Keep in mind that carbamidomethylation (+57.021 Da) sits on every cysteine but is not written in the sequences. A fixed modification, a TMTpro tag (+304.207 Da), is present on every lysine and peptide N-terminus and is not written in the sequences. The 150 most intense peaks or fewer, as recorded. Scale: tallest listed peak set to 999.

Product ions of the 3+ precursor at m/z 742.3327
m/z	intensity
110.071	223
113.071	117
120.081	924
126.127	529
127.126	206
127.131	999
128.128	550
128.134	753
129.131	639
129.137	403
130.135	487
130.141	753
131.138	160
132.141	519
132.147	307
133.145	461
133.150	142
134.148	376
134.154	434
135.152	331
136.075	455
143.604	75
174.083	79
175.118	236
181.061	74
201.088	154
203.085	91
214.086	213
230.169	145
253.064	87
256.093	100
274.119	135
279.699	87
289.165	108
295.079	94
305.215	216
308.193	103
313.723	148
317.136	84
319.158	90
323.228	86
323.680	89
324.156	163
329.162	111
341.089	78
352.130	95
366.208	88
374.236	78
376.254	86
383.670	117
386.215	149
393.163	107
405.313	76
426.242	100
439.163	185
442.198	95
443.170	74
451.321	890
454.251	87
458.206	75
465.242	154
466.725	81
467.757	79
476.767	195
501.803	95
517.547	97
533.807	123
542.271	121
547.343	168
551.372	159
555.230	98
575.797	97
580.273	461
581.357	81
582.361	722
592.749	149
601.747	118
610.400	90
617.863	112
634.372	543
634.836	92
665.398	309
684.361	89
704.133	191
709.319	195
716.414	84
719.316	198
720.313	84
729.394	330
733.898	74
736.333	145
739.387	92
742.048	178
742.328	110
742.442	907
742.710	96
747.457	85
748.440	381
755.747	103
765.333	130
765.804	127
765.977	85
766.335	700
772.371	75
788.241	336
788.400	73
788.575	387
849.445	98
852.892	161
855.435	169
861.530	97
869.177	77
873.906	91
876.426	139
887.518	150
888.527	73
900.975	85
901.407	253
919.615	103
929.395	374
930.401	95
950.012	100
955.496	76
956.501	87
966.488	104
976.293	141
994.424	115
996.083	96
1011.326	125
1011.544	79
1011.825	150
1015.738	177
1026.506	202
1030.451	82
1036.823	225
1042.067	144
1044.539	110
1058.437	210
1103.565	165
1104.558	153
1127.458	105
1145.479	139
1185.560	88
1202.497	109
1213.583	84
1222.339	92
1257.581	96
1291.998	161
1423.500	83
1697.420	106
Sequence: CDEGYESGFM[Oxidation]M[Oxidation]MK (98%)
Precursor error: -1.9 ppm
Bonds covered: 12 of 12
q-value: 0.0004
Taxon: Homo sapiens
Observed mass: 2223.976 Da
Stretches of unproven order: none
Peak identities: reporter (127.131), F immonium (120.081), y1 (451.321), reporter (128.134), reporter (130.141), y2 (582.361), b4 (766.335), reporter (129.131), reporter (128.128), reporter (126.127), reporter (132.141), reporter (130.135), reporter (133.145), b2 (580.273), Y immonium (136.075), reporter (134.154), reporter (129.137), reporter (134.148), b5 (929.395), reporter (135.152), y3 (729.394), y3-64 (665.398), reporter (132.147), a5 (901.407), cleaved tag (305.215), b6 (1058.437), reporter (127.126), b3 (709.319), int. SGFM[Oxidation] (439.163), reporter (131.138), b1 (465.242), prec-18(3+) (736.333), reporter (133.150), b7 (1145.479), y4 (876.426), b8 (1202.497), b7-18 (1127.458), int. GFM[Oxidation] (352.130), b5 13C (930.401), a6 (1030.451)

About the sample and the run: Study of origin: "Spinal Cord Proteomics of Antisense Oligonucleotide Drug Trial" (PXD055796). Sampled organism(s): Homo sapiens. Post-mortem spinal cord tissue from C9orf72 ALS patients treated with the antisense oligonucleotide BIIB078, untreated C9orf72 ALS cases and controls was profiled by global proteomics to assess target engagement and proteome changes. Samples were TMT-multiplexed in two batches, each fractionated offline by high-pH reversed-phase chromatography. The proteins had been digested by trypsin. Fragmentation: HCD; instrument: Orbitrap Astral.